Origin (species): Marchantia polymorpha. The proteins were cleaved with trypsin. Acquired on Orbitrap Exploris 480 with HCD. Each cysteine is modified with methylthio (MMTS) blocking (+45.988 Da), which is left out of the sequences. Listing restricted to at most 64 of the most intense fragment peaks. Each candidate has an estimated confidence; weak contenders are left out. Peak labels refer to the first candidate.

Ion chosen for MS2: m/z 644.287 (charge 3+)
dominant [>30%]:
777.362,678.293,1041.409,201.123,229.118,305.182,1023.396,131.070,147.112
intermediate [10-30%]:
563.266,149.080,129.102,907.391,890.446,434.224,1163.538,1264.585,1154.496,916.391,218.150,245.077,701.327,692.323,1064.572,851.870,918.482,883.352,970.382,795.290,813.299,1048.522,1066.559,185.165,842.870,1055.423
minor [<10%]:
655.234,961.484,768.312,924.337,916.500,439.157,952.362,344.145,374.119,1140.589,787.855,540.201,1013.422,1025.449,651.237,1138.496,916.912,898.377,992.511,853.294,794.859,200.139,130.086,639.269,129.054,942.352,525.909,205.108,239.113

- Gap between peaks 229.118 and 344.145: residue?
  The gap is 115.027, which matches aspartate (D), residue mass 115.027.

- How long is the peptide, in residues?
  It has 18 residues.

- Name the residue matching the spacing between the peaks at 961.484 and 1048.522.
  The spacing of 87.038 matches serine (S), whose residue mass is 87.032.

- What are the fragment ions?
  {"y1 +K": 147.112, "y2 +A": 218.150, "y3 +S": 305.182, "y4 +E": 434.224, "y5 +E": 563.266, "y6 +D": 678.293, "y7 +V": 777.362, "y8 +I": 890.446, "y9 +A": 961.484, "y10 +S": 1048.522, "y11 +D": 1163.538, "y12 +T": 1264.585, "y13²⁺ +H": 701.327, "y16²⁺ +DGE": 851.870, "y17²⁺ +E": 916.391, "b2 +VE": 229.118, "b3 +D": 344.145, "b7": 768.312, "b9 +DS": 970.382, "b10 +A": 1041.409, "b11 +I": 1154.496, "y1-H2O": 129.102, "y1-NH3": 130.086, "y2-H2O": 200.139, "y13-H2O²⁺": 692.323, "y16-H2O²⁺": 842.870, "y17-H2O²⁺": 907.391, "b9-H2O": 952.362, "b10-H2O": 1023.396, "a2": 201.123, "a10": 1013.422, "int HT": 239.113, "int ED": 245.077, "int DEE": 374.119, "int DGEH": 439.157}

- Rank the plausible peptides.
  VEDGEHTDSAIVDEESAK (prob. 99%)

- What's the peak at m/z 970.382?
  You are looking at b9 at m/z 970.382, which corresponds to the first 9 residues (VEDGEHTDS), charge 1+.